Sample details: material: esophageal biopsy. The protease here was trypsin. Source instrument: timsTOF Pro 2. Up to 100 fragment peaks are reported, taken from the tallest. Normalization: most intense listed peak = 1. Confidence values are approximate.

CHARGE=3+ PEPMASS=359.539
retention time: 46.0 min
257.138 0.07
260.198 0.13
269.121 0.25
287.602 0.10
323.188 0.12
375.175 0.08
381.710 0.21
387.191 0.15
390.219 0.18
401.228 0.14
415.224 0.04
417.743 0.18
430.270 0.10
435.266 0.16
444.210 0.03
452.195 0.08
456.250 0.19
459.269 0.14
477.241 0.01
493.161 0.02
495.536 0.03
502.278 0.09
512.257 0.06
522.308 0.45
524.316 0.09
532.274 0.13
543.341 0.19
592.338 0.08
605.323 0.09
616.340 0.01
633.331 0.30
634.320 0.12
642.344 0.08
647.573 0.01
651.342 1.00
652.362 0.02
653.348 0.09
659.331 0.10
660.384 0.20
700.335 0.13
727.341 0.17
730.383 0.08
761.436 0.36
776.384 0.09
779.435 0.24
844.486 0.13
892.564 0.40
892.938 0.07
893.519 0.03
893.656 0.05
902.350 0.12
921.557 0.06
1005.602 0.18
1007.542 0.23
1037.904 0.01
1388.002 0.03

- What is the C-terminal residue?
  The residue is arginine (R).

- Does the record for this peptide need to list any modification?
  None to report.

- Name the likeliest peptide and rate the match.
  1. SPIKESLFR (prob. 98%)

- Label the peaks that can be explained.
  381.710 is y(6)-NH3^2; 390.219 is y(6)^2; 435.266 is y(3); 522.308 is y(4); 633.331 is y(5)-H2O; 634.320 is y(5)-NH3; 642.344 is b(6); 651.342 is y(5); 761.436 is y(6)-H2O; 779.435 is y(6)

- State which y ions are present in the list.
  y3, y4, y5 and y6.